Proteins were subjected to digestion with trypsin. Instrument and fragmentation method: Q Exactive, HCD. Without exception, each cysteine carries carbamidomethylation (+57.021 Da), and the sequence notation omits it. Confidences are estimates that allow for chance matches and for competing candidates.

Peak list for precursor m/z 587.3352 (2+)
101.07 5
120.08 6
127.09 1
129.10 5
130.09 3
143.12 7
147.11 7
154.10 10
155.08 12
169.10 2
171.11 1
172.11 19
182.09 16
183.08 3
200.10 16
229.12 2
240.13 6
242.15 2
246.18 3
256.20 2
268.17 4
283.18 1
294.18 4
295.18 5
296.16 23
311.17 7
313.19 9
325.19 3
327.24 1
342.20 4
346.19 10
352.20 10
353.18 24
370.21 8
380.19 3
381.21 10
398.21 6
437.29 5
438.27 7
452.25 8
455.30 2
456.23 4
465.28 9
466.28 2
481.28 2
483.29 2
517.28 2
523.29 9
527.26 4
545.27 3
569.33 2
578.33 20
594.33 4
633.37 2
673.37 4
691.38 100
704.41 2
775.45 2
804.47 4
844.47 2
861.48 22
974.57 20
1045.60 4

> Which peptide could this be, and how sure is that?
QALGIPAAASFK
Chance of being right: 99%

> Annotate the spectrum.
147.11 y1 +K, 294.18 y2 +F, 381.21 y3 +S, 452.25 y4 +A, 523.29 y5 +A, 594.33 y6 +A, 691.38 y7 +P, 346.19 y7++, 804.47 y8 +I, 861.48 y9 +G, 974.57 y10 +L, 1045.60 y11 +A, 200.10 b2 +QA, 313.19 b3 +L, 370.21 b4 +G, 483.29 b5 +I, 129.10 y1-H2O, 130.09 y1-NH3, 673.37 y7-H2O, 182.09 b2-H2O, 183.08 b2-NH3, 295.18 b3-H2O, 296.16 b3-NH3, 352.20 b4-H2O, 353.18 b4-NH3, 465.28 b5-H2O, 633.37 b7-H2O, 704.41 b8-H2O, 775.45 b9-H2O, 101.07 a1, 172.11 a2, 455.30 a5, 578.33 p-H2O++, 143.12 int(LG-CO), 169.10 int(PA), 171.11 int(LG), 240.13 int(PAA), 242.15 int(ALG), 268.17 int(GIP), 311.17 int(PAAA), 398.21 int(PAAAS), 545.27 int(PAAASF), 120.08 Imm-F

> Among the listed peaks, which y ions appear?
y1, y2, y3, y4, y5, y6, y7, y8, y9, y10 and y11.

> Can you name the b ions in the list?
b2, b3, b4 and b5.

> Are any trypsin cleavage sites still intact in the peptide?
No, none.